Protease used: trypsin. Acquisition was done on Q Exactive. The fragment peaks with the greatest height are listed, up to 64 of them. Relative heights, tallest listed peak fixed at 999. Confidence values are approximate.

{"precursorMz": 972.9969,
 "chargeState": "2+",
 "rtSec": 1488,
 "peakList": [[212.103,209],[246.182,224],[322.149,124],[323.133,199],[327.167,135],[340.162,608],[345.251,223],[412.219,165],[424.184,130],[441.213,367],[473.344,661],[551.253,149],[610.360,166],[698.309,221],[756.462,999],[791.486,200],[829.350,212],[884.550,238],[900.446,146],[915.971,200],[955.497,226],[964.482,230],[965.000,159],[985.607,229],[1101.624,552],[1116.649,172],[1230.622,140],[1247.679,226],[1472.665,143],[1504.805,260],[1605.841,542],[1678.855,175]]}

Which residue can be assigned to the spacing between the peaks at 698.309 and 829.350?
For a gap of 131.041, the match is methionine (M), with residue mass 131.040.

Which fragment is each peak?
246.182,y2 +VK
345.251,y3 +V
473.344,y4 +K
756.462,y7 +PAD
884.550,y8 +K
985.607,y9 +T
1116.649,y10 +M
1247.679,y11 +M
1504.805,y13 +QE
1605.841,y14 +T
915.971,y16++ +PQ
212.103,b2 +NP
340.162,b3 +Q
441.213,b4 +T
698.309,b6 +QE
829.350,b7 +M
1472.665,b13
322.149,b3-H2O
323.133,b3-NH3
424.184,b4-NH3
551.253,b5-H2O
964.482,precursor-NH3++
327.167,internal PQT
412.219,internal KPAD
610.360,internal PADKVV

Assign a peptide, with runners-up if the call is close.
NPQTQEMMTKPADKVVK [secure, 99%]

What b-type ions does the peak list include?
b2, b3, b4, b6, b7 and b13.

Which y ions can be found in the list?
y2, y3, y4, y7, y8, y9, y10, y11, y13, y14 and y16.

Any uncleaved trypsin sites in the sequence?
Cleavage did not occur after K14; the total is 1.

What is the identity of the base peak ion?
The peak at m/z 756.462 is y7: the last 7 residues (PADKVVK), charge 1+.